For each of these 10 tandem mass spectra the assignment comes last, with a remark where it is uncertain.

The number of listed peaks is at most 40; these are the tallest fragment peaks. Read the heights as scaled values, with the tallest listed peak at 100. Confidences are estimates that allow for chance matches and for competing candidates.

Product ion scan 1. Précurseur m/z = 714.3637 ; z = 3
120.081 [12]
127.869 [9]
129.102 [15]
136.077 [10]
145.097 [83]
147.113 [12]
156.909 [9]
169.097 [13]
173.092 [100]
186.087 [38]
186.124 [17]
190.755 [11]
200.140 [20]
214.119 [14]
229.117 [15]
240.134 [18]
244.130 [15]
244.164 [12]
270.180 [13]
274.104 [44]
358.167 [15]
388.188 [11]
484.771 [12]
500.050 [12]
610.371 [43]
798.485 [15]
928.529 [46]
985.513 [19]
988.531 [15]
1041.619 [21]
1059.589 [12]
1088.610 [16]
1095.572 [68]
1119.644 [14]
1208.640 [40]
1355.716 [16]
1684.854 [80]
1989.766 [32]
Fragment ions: y1 +K (147.113), y9 (1095.572), y10 +I (1208.640), y11 +F (1355.716), y14 +EEA (1684.854), b2 +TA (173.092), b3 +A (244.130), b4 +N (358.167), y1-H2O (129.102), a2 (145.097), internal AN (186.087), internal NV-CO (186.124), internal AK (200.140), internal NV (214.119), internal VE (229.117), immonium F (120.081), immonium Y (136.077)
Leading candidate: TAANVEEAFINTAKEIYEK (90%)

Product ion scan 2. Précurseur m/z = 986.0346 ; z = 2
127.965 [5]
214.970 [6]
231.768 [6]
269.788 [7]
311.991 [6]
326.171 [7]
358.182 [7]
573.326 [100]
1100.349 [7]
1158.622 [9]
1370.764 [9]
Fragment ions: y5 (573.326), y10 (1158.622), y12 +LV (1370.764), internal PLD (326.171), internal PLM(ox) (358.182)
Leading candidate: VSGPLM(ox)LVAWQTVPLDTK (60%)

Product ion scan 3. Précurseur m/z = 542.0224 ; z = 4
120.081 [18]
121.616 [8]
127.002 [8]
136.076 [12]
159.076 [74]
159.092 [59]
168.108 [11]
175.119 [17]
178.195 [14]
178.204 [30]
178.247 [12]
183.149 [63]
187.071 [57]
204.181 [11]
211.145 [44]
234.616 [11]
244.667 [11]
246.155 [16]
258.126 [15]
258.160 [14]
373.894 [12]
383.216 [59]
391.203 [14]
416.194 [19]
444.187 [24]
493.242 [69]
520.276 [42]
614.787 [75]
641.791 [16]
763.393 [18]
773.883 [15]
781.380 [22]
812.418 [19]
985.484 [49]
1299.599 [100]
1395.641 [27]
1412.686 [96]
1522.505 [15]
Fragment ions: y1 +R (175.119), y2 +A (246.155), y3 +H (383.216), y4 +H (520.276), y6 +NF (781.380), y6²⁺ (391.203), y8 +GF (985.484), y8²⁺ (493.242), y10²⁺ +NE (614.787), y11 +A (1299.599), y12 +L (1412.686), y13²⁺ +I (763.393), b2 +DA (187.071), b4 +AW (444.187), y11-NH3²⁺ (641.791), y12-NH3 (1395.641), a2 (159.076), a4 (416.194), internal PI-CO (183.149), internal PI (211.145), internal AW (258.126), immonium F (120.081), immonium W (159.092)
Leading candidate: DAAWVPILANEGFNFHHAR (99%)

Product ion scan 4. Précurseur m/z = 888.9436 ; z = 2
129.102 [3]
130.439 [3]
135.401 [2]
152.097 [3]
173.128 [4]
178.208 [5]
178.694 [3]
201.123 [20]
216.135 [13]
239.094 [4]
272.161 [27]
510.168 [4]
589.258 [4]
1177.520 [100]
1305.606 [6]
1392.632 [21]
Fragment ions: y10 (1177.520), y10²⁺ (589.258), y11 +K (1305.606), y12 +S (1392.632), b2 +SL (201.123), b3 +A (272.161), a2 (173.128), internal SK (216.135)
Leading candidate: SLAISKPTVNDEDMTR (90%)

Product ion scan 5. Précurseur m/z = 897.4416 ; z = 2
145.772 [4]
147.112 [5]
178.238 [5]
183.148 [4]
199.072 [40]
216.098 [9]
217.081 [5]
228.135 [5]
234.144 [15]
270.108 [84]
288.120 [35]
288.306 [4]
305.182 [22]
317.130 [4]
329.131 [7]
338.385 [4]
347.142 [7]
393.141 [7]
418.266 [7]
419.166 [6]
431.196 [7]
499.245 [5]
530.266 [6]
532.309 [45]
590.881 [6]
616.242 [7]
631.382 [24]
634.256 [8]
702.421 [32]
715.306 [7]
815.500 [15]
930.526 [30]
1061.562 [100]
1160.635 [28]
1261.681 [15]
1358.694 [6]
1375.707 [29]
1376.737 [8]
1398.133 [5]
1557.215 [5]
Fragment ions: y1 +K (147.112), y2 +S (234.144), y3 +A (305.182), y4 +I (418.266), y5 +N (532.309), y6 +V (631.382), y7 +A (702.421), y8 +I (815.500), y9 +D (930.526), y10 +M (1061.562), y11 +V (1160.635), y12 +T (1261.681), y13 +N (1375.707), b2 +DT (217.081), b3 +A (288.120), b4 +M (419.166), b6 +NT (634.256), y13-NH3 (1358.694), b2-H2O (199.072), b3-H2O (270.108), b6-H2O (616.242), b7-H2O (715.306), internal NT (216.098), internal NI (228.135), internal AMN (317.130), internal MNT-H2O (329.131), internal MNT (347.142), internal MDIA (431.196)
Leading candidate: DTAMNTVMDIAVNIASK (99%)

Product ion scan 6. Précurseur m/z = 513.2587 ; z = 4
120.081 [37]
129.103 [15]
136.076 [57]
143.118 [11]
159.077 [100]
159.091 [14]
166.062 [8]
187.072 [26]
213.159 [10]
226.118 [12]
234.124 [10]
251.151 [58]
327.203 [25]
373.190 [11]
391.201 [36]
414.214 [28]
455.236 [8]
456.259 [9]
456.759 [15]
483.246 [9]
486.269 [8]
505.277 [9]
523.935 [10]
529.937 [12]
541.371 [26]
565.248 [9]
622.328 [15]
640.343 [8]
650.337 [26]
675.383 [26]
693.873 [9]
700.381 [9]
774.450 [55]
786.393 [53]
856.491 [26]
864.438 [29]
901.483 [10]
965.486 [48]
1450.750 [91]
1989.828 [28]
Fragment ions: y3 +PM(ox)K (391.201), y5 +MK (650.337), y7 +DV (864.438), y8 +T (965.486), y8²⁺ (483.246), y12 (1450.750), y13³⁺ +H (529.937), b2 +DA (187.072), y1-H2O (129.103), y3-CH4SO (327.203), y3-H2O (373.190), y8-CH4SO (901.483), a2 (159.077), internal PQ (226.118), internal IH (251.151), internal YIH (414.214), immonium F (120.081), immonium Y (136.076)
Leading candidate: DAYIHPQFITDVMKPM(ox)K (90%)

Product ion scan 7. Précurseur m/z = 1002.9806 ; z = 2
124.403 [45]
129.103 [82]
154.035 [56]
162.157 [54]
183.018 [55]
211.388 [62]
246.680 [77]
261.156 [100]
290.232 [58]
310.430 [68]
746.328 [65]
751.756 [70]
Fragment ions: y2 +NK (261.156), y1-H2O (129.103)
Leading candidate: KLNENSQDVMEVLEDNK (60%)

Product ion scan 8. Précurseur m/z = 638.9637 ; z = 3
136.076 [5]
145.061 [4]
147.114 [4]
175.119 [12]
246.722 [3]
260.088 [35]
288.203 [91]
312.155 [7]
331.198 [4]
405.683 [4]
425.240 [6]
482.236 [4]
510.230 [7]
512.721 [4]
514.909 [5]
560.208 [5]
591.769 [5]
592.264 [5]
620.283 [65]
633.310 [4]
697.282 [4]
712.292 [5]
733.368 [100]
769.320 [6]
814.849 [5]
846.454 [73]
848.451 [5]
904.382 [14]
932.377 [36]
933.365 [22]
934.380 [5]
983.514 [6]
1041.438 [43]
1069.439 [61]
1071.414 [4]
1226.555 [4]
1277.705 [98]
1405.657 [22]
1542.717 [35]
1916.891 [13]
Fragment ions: y1 +R (175.119), y2 +L (288.203), y5 +GC(cam)D (620.283), y6 +L (733.368), y7 +L (846.454), y8 +H (983.514), y12 (1405.657), y13 +H (1542.717), b2 +SG (145.061), b3 +D (260.088), b5 +LH (510.230), b7 +SD (712.292), b8 +G (769.320), b9 +Y (932.377), b10 +H (1069.439), b11²⁺ +L (591.769), a5 (482.236), a9 (904.382), a10 (1041.438), immonium Y (136.076)
Leading candidate: SGDLHSDGYHLLGC(cam)DLR (99%)

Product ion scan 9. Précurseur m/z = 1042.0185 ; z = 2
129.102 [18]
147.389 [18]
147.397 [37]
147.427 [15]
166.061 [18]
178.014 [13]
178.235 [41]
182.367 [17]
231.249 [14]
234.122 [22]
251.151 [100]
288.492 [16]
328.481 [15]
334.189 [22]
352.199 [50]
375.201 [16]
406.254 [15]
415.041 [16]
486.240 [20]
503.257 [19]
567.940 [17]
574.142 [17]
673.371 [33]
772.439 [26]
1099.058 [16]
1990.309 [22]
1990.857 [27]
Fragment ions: y3 +NNK (375.201), y4 +Q (503.257), y6 +GL (673.371), y7 +V (772.439), b2 +LH (251.151), b3 +T (352.199), y1-H2O (129.102), y4-NH3 (486.240), b3-H2O (334.189)
Leading candidate: LHTLDSTADIEDVGLQNNK (90%)

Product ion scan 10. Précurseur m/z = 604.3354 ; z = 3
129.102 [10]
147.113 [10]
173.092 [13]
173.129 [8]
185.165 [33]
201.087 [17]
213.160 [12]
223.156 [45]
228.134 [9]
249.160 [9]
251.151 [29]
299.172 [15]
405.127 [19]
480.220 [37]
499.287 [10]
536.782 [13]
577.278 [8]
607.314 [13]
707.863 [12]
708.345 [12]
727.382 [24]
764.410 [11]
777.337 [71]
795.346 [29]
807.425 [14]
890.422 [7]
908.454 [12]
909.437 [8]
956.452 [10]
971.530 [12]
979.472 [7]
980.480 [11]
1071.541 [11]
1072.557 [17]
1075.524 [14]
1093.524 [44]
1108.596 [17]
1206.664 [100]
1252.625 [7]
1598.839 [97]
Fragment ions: y1 +K (147.113), y9 (1072.557), y9²⁺ (536.782), y12²⁺ +LND (707.863), y13²⁺ +L (764.410), y14 +A (1598.839), b2 +VI (213.160), y1-H2O (129.102), a2 (185.165)
Leading candidate: VIALLNDPIRDEDSIK (90%)

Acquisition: Species listed for the study: Spodoptera frugiperda and Trichoplusia ni. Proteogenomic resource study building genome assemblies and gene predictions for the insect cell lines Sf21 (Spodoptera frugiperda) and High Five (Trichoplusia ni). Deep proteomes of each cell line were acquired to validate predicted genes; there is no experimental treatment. Proteins were cut into peptides with trypsin. Fragment peaks have been charge-reduced to 1+ wherever their charge could be determined.